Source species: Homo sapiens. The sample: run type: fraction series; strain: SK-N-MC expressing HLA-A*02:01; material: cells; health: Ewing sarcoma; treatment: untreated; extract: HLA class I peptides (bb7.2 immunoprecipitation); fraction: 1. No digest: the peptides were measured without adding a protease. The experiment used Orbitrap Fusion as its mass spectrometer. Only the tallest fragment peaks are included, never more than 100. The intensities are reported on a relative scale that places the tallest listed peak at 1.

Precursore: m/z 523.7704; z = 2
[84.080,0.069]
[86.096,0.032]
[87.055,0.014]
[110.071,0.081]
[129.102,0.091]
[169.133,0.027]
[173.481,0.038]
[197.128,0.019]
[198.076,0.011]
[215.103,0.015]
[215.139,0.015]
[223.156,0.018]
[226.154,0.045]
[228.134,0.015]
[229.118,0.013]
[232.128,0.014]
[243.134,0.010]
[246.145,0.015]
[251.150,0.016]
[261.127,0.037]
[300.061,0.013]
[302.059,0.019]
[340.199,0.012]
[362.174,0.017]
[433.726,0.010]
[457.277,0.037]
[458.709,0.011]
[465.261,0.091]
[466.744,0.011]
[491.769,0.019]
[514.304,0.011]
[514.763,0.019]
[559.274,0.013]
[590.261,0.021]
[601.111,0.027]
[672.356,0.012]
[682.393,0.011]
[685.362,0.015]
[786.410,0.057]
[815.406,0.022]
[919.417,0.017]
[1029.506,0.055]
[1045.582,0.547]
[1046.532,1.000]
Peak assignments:
ion	m/z
y2 +NV	232.128
y4 +PK	457.277
y6 +NN	685.362
y7 +T	786.410
b2 +M[Oxidation]L	261.127
b3 +T	362.174
b5 +NN	590.261
b7 +PK	815.406
y2-NH3	215.103
b2-CH4SO	197.128
p-CH4SO++	491.769
p-H2O++	514.763
p	1046.532
Imm-K-NH3	84.080
Imm-L/I	86.096
Imm-N	87.055
Top hit: M[Oxidation]LTNNPKNV 0.90
Mods: oxidation on M1; Formula: C43H75N13O15S; Theoretical neutral mass: 1045.5226 Da; Precursor mass error: +3.5 ppm; Explained intensity: 53%; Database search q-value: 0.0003; From protein: Signal transducer and activator of transcription 3 (STAT3, P40763); Protein positions: 482-490; Taxon: Homo sapiens; Measured neutral mass: 1045.526 Da; Residues whose order the peaks leave open: M1-L2, P6-K7, N8-V9